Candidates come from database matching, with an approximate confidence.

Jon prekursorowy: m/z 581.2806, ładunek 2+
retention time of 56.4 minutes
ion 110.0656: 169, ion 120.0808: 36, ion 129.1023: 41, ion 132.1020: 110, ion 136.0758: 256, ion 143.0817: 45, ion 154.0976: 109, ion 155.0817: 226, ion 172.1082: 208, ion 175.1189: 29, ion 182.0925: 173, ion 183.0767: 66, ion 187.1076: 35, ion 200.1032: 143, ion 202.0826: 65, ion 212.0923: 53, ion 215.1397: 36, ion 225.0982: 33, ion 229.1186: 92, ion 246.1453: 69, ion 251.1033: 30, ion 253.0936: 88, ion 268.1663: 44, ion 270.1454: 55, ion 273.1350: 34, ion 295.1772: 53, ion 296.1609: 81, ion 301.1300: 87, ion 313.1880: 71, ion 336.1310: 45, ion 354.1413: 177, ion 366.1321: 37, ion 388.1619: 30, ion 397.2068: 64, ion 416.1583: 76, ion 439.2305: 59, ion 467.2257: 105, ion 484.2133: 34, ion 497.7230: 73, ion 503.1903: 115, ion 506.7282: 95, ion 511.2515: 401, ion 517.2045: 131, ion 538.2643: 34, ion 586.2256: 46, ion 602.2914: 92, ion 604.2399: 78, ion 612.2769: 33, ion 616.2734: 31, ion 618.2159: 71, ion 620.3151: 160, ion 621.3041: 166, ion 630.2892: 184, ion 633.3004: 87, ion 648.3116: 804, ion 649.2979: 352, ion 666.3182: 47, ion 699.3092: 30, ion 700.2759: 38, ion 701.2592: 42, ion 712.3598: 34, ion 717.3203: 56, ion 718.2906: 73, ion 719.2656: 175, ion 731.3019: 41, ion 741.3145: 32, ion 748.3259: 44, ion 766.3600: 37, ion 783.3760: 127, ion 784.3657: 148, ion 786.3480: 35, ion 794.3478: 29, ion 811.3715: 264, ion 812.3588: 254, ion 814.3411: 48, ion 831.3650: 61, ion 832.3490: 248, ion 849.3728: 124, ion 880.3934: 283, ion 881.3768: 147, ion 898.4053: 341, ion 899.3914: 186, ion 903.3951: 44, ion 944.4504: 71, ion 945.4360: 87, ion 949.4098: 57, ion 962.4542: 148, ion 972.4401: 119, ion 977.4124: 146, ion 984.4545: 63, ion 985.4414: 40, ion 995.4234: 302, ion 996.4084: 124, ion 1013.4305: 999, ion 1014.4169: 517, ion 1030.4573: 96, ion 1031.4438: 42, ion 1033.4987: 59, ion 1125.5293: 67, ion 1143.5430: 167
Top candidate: QALTDHYSNL
Reliability: confident
Modifications: none
Molecular formula: C50H76N14O18
Calculated monoisotopic mass: 1160.5462 Da
Cleavages seen: 8 of 9
Observed mass: 1160.547 Da
Order not shown by the fragments: Y7-S8
Interpreted peaks:
| m/z | ion |
|---|---|
| 132.1020 | y1 |
| 246.1453 | y2 |
| 633.3004 | y5 |
| 748.3259 | y6 |
| 849.3728 | y7 |
| 962.4542 | y8 |
| 1033.4987 | y9 |
| 200.1032 | b2 |
| 313.1880 | b3 |
| 666.3182 | b6 |
| 1030.4573 | b9 |
| 229.1186 | y2-NH3 |
| 616.2734 | y5-NH3 |
| 731.3019 | y6-NH3 |
| 831.3650 | y7-H2O |
| 832.3490 | y7-NH3 |
| 944.4504 | y8-H2O |
| 945.4360 | y8-NH3 |
| 182.0925 | b2-H2O |
| 183.0767 | b2-NH3 |
| 295.1772 | b3-H2O |
| 296.1609 | b3-NH3 |
| 397.2068 | b4-NH3 |
| 511.2515 | b5-H2O |
| 648.3116 | b6-H2O |
| 649.2979 | b6-NH3 |
| 811.3715 | b7-H2O |
| 812.3588 | b7-NH3 |
| 898.4053 | b8-H2O |
| 899.3914 | b8-NH3 |
| 1013.4305 | b9-NH3 |
| 506.7282 | b9-H2O++ |
| 172.1082 | a2 |
| 202.0826 | internal SN |
| 215.1397 | internal LT |
| 225.0982 | internal DH-CO |
| 251.1033 | internal YS |
| 253.0936 | internal DH |
| 273.1350 | internal HY-CO |
| 301.1300 | internal HY |
| 336.1310 | internal TDH-H2O |
| 354.1413 | internal TDH |
| 388.1619 | internal HYS |
| 416.1583 | internal DHY |
| 467.2257 | internal LTDH |
| 503.1903 | internal DHYS |
| 517.2045 | internal TDHY |
| 136.0758 | immonium Y |

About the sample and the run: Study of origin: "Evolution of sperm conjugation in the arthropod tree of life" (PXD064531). Digestion: trypsin. The experiment used Orbitrap Fusion Lumos as its mass spectrometer.